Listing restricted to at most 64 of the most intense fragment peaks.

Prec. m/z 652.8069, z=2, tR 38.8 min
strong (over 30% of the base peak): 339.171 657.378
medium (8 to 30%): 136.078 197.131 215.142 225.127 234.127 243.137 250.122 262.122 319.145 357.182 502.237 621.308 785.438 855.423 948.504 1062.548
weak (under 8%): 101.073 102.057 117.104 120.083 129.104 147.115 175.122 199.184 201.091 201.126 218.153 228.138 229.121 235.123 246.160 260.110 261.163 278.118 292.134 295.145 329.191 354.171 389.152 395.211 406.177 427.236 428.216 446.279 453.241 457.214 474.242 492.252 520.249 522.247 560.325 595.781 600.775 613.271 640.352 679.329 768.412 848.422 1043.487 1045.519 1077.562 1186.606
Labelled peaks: y7 (855.423) | b3 (319.145) | y5 (621.308) | b2 (262.122) | imm(Y) (136.078) | a2 (234.127) | y1 (175.122) | y7++ (428.216) | y9 (1043.487) | imm(F) (120.083) | imm(E) (102.057) | y9++ (522.247) | y10++ (595.781) | y3 (395.211)
Candidate sequences:
* NFGMPHPEGYR [99%]
Molecular formula: C58H81N17O16S
Calculated mass: 1303.5768 Da
Precursor error: +17.2 ppm
Explained intensity: 23%
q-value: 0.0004
Protein match: Acetyl-coenzyme A carboxylase carboxyl transferase subunit alpha (accA, A0A1D2LE85)
Residues: 127-137
Species: Brochothrix thermosphacta
Order not shown by the fragments: P5-H6, P7-E8, G9-Y10

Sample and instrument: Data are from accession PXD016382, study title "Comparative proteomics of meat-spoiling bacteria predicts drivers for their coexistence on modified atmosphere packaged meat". Sample conditions: material: bacterial cells; medium: meat simulation medium; time: exponential growth phase. Protease used: trypsin. Mass spectrometer Q Exactive HF-X, fragmentation HCD.